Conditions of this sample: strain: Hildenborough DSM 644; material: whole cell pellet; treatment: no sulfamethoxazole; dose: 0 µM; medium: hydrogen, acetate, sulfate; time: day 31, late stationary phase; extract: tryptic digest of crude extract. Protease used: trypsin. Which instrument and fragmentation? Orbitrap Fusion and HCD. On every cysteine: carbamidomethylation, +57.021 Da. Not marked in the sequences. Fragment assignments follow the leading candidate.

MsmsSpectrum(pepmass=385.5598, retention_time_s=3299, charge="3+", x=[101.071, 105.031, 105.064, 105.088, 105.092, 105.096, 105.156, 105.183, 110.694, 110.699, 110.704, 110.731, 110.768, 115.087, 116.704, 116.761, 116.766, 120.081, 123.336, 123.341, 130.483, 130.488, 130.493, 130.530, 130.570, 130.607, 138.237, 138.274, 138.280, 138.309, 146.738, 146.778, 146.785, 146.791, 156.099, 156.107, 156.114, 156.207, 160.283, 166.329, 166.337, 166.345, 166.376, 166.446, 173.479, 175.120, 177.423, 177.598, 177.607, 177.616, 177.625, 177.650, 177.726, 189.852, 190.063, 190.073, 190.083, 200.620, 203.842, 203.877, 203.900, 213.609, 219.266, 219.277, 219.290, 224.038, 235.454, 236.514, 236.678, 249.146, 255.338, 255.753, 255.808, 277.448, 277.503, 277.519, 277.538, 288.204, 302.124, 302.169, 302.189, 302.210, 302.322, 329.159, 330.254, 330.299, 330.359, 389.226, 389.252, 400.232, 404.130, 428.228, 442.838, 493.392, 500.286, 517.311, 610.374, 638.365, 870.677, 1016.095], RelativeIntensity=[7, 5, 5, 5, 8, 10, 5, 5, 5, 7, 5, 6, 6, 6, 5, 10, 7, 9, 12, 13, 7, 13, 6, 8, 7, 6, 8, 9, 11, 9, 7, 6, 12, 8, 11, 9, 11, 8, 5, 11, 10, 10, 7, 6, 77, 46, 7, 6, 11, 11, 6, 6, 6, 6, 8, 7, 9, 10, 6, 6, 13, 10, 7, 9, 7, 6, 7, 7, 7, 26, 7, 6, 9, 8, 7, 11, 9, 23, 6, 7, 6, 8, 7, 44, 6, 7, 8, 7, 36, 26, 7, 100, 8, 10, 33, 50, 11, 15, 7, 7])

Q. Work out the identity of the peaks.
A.
101.071,Imm-Q
175.120,y1
288.204,y2
329.159,b3
389.252,y3
400.232,a4
428.228,b4
500.286,y4-17
517.311,y4
610.374,a6
638.365,b6

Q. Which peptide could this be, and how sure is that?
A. DGRVPLQTLR
Conf.: 0.99

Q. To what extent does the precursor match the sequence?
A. The error is +0.7 ppm relative to the theoretical m/z of 385.5595.

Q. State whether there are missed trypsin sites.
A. 1 missed: after R3.

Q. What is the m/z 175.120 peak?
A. The peak at m/z 175.120 is y1: the last residue (R), charge 1+.